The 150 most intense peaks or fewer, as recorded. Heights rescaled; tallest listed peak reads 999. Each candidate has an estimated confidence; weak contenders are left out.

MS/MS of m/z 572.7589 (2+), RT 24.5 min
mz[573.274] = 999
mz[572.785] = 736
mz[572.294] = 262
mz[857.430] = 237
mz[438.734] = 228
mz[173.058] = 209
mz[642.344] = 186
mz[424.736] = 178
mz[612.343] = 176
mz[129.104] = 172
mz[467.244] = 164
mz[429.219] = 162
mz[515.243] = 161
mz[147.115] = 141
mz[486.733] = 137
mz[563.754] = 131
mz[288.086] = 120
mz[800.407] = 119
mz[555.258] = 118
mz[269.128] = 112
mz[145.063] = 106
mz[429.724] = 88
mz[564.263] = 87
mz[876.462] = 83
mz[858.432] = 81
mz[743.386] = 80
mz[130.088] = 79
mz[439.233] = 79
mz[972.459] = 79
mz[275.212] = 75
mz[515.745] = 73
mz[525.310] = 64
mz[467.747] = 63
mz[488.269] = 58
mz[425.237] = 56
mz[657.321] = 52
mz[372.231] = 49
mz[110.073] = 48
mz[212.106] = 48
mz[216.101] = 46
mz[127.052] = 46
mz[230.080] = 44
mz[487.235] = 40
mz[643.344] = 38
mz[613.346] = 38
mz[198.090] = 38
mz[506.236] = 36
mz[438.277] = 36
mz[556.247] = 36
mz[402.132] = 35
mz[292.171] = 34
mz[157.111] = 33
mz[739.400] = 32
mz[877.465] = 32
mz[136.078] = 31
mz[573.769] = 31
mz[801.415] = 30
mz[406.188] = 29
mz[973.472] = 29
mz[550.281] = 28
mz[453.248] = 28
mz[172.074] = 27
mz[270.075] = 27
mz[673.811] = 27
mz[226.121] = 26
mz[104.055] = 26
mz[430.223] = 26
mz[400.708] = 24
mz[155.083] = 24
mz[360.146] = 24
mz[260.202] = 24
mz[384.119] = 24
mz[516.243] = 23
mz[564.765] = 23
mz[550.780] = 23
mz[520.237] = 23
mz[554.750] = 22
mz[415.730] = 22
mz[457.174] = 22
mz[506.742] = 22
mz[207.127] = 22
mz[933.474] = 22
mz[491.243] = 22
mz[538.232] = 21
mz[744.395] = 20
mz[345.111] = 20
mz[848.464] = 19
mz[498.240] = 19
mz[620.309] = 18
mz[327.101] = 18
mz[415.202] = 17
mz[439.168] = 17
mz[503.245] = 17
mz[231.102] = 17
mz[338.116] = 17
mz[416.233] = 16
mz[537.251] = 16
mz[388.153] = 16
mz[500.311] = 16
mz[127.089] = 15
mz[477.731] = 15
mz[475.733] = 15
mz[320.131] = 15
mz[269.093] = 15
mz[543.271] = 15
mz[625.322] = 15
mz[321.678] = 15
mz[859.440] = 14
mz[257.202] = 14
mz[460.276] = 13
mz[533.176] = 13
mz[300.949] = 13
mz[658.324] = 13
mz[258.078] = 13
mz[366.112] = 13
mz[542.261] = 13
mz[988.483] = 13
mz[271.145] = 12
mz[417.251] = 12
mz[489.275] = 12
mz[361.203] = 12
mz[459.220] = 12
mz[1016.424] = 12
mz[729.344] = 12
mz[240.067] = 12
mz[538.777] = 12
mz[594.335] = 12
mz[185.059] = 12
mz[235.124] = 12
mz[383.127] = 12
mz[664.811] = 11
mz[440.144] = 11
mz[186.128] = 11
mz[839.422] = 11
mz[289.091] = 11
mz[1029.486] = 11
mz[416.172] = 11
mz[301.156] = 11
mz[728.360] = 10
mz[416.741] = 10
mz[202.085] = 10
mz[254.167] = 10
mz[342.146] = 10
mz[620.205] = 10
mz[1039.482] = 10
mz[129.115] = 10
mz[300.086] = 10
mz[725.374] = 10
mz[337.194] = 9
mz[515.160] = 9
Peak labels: y1+ at 147.115, y2+ at 275.212, y3+ at 438.277, y4+ at 525.310, y5+ at 612.343, y6+ at 743.386, y7+ at 800.407, y7++ at 400.708, y8+ at 857.430, y8++ at 429.219, y9+ at 972.459, y9++ at 486.733, y10+ at 1029.486, y10++ at 515.243, b2+ at 173.058, b3+ at 288.086, b4+ at 345.111, b5+ at 402.132, b6+ at 533.176, b7+ at 620.205, y1-H2O+ at 129.104, y1-NH3+ at 130.088, y2-H2O+ at 257.202, y5-H2O+ at 594.335, y6-H2O+ at 725.374, y8-H2O+ at 839.422, y9-H2O++ at 477.731, y10-H2O++ at 506.236, b3-H2O+ at 270.075, b4-H2O+ at 327.101, b5-H2O+ at 384.119, b6-H2O+ at 515.160, a2+ at 145.063, p-H2O++ at 563.754, int(GDG) at 230.080, int(YK) at 292.171, immonium M at 104.055, immonium Y at 136.078, b3+ isotope at 289.091, y8++ isotope at 429.724, y8++ 2nd isotope at 430.223, y9++ isotope at 487.235, y10-H2O++ isotope at 506.742, y10++ isotope at 515.745, y10++ 2nd isotope at 516.243, y5+ isotope at 613.346, y6+ isotope at 744.395, y7+ isotope at 801.415, y8+ isotope at 858.432, y8+ 2nd isotope at 859.440
Shortlist: {"DGDGGMSSYKK": 0.99}
Formula: C46H73N13O19S
Matched intensity: 38%
Bonds covered: 10 of 10
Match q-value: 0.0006
Taxon: Carnobacterium maltaromaticum
Measured neutral mass: 1143.503 Da
Termini: one end was not made by the enzyme

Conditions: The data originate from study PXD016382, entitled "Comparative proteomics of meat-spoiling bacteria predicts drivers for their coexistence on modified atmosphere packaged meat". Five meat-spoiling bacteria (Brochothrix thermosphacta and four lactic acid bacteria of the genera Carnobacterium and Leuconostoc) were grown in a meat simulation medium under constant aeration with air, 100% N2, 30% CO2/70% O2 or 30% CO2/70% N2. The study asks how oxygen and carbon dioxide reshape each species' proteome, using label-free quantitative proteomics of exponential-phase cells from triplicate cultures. Conditions of this sample: material: bacterial cells; medium: meat simulation medium; time: exponential growth phase. The proteins underwent trypsin digestion. Instrument and fragmentation method: Q Exactive HF-X, HCD.